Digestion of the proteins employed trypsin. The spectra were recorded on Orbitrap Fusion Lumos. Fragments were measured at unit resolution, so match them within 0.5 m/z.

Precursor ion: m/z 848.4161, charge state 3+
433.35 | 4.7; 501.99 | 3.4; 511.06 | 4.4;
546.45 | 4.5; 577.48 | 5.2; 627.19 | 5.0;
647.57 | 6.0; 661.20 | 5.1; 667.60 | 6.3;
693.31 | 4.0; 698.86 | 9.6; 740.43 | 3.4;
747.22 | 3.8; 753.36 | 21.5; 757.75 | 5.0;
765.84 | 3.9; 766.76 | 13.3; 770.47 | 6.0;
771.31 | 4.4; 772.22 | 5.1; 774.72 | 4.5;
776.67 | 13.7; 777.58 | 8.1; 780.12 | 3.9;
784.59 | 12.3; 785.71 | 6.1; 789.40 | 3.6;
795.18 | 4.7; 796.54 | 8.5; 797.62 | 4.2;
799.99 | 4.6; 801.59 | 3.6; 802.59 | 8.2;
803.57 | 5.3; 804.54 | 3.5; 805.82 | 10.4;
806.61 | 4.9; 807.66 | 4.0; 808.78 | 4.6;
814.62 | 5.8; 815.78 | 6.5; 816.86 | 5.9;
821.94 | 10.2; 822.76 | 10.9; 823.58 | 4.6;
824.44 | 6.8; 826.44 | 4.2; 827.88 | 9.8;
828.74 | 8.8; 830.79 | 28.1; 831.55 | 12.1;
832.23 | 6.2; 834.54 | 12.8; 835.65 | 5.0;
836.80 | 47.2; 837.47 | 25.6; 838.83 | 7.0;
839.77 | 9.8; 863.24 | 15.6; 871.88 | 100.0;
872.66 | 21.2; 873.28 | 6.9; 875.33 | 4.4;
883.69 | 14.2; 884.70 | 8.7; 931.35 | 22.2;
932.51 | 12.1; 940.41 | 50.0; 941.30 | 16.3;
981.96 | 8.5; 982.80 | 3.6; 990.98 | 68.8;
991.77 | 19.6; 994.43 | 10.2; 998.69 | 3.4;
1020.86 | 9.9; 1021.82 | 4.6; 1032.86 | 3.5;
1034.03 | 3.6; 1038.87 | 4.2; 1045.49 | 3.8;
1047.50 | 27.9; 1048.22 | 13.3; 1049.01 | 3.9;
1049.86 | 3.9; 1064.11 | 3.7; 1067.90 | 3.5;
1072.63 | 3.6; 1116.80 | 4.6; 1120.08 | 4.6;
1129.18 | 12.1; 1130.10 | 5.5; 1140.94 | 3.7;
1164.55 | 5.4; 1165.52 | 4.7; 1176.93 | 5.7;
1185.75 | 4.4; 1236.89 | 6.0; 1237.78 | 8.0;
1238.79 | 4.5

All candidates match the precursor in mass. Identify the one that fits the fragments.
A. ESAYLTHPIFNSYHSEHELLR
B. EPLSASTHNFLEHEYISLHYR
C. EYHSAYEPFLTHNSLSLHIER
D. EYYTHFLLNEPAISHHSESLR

A, which is ESAYLTHPIFNSYHSEHELLR. Match counts for b and y ions: 15 for A, 3 for B, 7 for C and 7 for D.

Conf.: 0.99
What each peak is: 766.76 [y12++]; 776.67 [y19+++]; 796.54 [y6]; 797.62 [y6 isotope]; 821.94 [b14-H2O++]; 830.79 [b14++]; 871.88 [y14++]; 883.69 [y7]; 884.70 [y7 isotope]; 940.41 [y15++]; 990.98 [y16++]; 994.43 [b9-H2O]; 1047.50 [y17++]